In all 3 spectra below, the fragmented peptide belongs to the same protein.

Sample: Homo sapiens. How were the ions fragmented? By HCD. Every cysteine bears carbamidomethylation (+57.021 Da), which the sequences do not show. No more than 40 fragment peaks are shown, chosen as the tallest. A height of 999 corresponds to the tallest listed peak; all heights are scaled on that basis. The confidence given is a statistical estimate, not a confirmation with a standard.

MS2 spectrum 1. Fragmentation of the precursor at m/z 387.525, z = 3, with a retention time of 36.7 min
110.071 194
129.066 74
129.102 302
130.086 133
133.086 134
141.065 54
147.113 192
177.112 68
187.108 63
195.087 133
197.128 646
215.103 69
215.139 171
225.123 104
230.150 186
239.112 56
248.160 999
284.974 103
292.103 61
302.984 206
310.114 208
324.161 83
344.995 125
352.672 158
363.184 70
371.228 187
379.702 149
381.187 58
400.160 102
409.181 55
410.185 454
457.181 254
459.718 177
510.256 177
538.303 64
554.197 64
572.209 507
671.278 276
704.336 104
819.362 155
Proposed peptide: ELVDGHFDTK
Estimated probability: 0.99
Fragment assignments:
110.071 194 imm H
129.066 74 ?
129.102 302 y1-18
130.086 133 y1-17
133.086 134 ?
141.065 54 ?
147.113 192 y1
177.112 68 ?
187.108 63 int(VD-28)
195.087 133 int(GH)
197.128 646 ?
215.103 69 int(VD)
215.139 171 a2
225.123 104 b2-18
230.150 186 y2-18
239.112 56 ?
248.160 999 y2
284.974 103 ?
292.103 61 ?
302.984 206 ?
310.114 208 int(DGH)
324.161 83 y5^2
344.995 125 ?
352.672 158 y6^2
363.184 70 y3
371.228 187 ?
379.702 149 ?
381.187 58 ?
400.160 102 int(HFD)
409.181 55 int(VDGH)
410.185 454 y7^2
457.181 254 int(DGHF)
459.718 177 y8^2
510.256 177 y4
538.303 64 ?
554.197 64 ?
572.209 507 ?
671.278 276 ?
704.336 104 y6
819.362 155 y7

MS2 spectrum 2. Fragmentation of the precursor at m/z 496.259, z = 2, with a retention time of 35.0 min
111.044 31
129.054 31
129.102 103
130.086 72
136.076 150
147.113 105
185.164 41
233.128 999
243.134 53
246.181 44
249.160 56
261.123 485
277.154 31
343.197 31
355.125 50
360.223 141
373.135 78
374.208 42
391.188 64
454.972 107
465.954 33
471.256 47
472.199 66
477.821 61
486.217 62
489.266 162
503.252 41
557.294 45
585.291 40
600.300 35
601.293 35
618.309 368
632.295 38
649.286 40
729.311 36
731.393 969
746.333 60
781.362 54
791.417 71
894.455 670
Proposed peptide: PYIEENVK
Estimated probability: 0.99
Fragment assignments:
111.044 31 ?
129.054 31 ?
129.102 103 y1-18
130.086 72 y1-17
136.076 150 imm Y
147.113 105 y1
185.164 41 ?
233.128 999 a2
243.134 53 int(IE)
246.181 44 y2
249.160 56 int(YI-28)
261.123 485 b2
277.154 31 int(YI)
343.197 31 y3-17
355.125 50 int(EEN-18)
360.223 141 y3
373.135 78 int(EEN)
374.208 42 b3
391.188 64 ?
454.972 107 ?
465.954 33 ?
471.256 47 y4-18
472.199 66 ?
477.821 61 ?
486.217 62 int(IEEN)
489.266 162 y4
503.252 41 b4
557.294 45 ?
585.291 40 ?
600.300 35 y5-18
601.293 35 ?
618.309 368 y5
632.295 38 b5
649.286 40 ?
729.311 36 b6-17
731.393 969 y6
746.333 60 b6
781.362 54 ?
791.417 71 ?
894.455 670 y7

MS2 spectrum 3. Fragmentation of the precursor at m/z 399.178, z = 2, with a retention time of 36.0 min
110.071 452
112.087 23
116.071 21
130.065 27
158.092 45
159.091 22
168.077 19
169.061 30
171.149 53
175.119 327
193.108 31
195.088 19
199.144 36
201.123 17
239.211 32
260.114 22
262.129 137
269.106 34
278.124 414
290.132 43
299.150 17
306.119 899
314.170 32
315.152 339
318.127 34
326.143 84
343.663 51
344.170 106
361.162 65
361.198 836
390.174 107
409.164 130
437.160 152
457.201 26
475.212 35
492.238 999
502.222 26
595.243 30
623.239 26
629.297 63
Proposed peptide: [Gln->pyro-Glu]-QGHMWR
Estimated probability: 0.99
Fragment assignments:
110.071 452 imm H
112.087 23 imm R-17
116.071 21 ?
130.065 27 ?
158.092 45 y1-17
159.091 22 imm W
168.077 19 ?
169.061 30 b2
171.149 53 ?
175.119 327 y1
193.108 31 ?
195.088 19 int(GH)
199.144 36 ?
201.123 17 ?
239.211 32 ?
260.114 22 ?
262.129 137 ?
269.106 34 int(HM)
278.124 414 a3
290.132 43 int(MW-28)
299.150 17 ?
306.119 899 b3
314.170 32 ?
315.152 339 y4^2
318.127 34 int(MW)
326.143 84 ?
343.663 51 y5^2
344.170 106 y2-17
361.162 65 ?
361.198 836 y2
390.174 107 prec-18^2
409.164 130 a4
437.160 152 b4
457.201 26 ?
475.212 35 y3-17
492.238 999 y3
502.222 26 ?
595.243 30 a5
623.239 26 b5
629.297 63 y4

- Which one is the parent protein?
  Enolase-phosphatase E1 (ENOPH1, Q9UHY7).

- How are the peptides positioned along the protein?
  PYIEENVK (33-40), QGHMWR (114-119), ELVDGHFDTK (174-183).

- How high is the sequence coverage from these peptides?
  Coverage = 24/261 residues = 9%.